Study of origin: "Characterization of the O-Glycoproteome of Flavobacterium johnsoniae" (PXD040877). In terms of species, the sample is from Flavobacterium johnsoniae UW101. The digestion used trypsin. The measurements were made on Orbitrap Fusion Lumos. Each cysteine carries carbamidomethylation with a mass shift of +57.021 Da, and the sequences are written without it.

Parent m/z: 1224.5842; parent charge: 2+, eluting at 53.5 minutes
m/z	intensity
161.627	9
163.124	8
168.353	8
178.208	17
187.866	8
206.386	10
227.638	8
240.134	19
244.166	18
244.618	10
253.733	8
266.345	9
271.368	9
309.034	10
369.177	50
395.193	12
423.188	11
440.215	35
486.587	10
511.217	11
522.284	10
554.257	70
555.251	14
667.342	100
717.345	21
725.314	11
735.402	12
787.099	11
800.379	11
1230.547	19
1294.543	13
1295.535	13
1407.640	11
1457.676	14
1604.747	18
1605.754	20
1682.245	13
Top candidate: [+26.0157]-VNEANLIFNIDSDLM[+15.9949]TGADEPK
Conf.: tentative, 40%
Precursor neutral mass: 2447.154 Da
Assignments: b6 (667.342), b5 (554.257), b3 (369.177), b4 (440.215), y7 (717.345), y15-CH4SO M+1 (1605.754), y12-CH4SO (1230.547), b2 (240.134), y2 (244.166), y15-CH4SO (1604.747), y14-CH4SO (1457.676), y12 (1294.543), y8-CH4SO (800.379), b4-NH3 (423.188), y13 (1407.640)